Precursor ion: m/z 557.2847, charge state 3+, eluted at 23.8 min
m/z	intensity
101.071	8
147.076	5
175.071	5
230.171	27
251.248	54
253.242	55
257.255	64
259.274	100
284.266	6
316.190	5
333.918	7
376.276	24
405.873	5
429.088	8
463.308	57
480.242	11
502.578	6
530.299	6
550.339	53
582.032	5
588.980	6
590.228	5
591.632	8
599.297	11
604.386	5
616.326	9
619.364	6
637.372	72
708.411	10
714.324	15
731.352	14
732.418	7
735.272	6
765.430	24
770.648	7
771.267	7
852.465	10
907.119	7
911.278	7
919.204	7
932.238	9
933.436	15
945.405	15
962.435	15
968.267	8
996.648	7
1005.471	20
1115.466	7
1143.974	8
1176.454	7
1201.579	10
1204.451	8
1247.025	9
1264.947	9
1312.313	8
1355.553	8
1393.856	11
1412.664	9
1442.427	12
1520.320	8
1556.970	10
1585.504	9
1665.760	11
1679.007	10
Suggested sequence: [TMT6plex]-RDDDSSGASSSK[TMT6plex] 0.99
Mods: a TMT 6/10/11-plex tag on the N-terminus and a TMT 6/10/11-plex tag on K12; Calculated mass: 1668.8321 Da; Backbone bonds with an ion: 9 of 11; Measured neutral mass: 1668.832 Da
Peak assignments: {"376.276": "y1 +K[TMT6plex]", "463.308": "y2 +S", "550.339": "y3 +S", "637.372": "y4 +S", "708.411": "y5 +A", "765.430": "y6 +G", "852.465": "y7 +S", "616.326": "b3 +[TMT6plex]-RDD", "731.352": "b4 +D", "962.435": "b7 +SSG", "619.364": "y4-18", "599.297": "b3-17", "714.324": "b4-17", "945.405": "b7-17", "230.171": "intact tag"}

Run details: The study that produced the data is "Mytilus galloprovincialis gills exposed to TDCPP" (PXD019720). Taxon: Mytilus galloprovincialis. Sample conditions: run type: fraction series; material: gills; mixed conditions: control, solvent control (acetone) and TDCPP 10 µg/L at 7 and 28 days; extract: high pH reversed-phase peptide fraction; fraction: fraction 1. The digest was prepared with trypsin. The peptides were measured on LTQ Orbitrap Elite.